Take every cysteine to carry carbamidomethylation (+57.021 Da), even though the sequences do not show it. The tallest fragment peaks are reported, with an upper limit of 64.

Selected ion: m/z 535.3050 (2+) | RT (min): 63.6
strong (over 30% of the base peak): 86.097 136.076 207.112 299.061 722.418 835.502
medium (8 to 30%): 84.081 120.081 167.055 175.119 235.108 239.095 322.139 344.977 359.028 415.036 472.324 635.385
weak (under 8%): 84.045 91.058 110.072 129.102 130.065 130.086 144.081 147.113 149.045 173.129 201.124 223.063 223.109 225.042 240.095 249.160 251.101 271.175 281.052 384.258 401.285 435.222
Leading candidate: AYLSYALLR (prob. 99%)
Mods: none
Calculated mass: 1068.5968 Da
Bond coverage: 6 of 8
Order taken from the database: A1-Y2
Interpreted peaks: 86.097 [imm(L/I)], 136.076 [imm(Y)], 173.129 [int LS-CO], 175.119 [y(1)], 201.124 [int LS], 207.112 [a(2)], 223.109 [int SY-CO], 235.108 [b(2)], 251.101 [int SY], 271.175 [y(2)-NH3], 322.139 [int SYA], 384.258 [y(3)-NH3], 401.285 [y(3)], 435.222 [b(4)], 472.324 [y(4)], 635.385 [y(5)], 722.418 [y(6)], 835.502 [y(7)]

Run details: In terms of species, the sample is from Arabidopsis thaliana. Sample details: strain: Col-0; material: roots; treatment: naphthyl acetic acid; dose: 5 µM; time: 3 days after treatment (17 days growth); medium: 0.3x Murashige and Skoog, 1% sucrose, liquid; extract: anti-GFP co-immunoprecipitation of crosslinked microsomes. Digestion: trypsin. The instrument in this experiment was Q Exactive.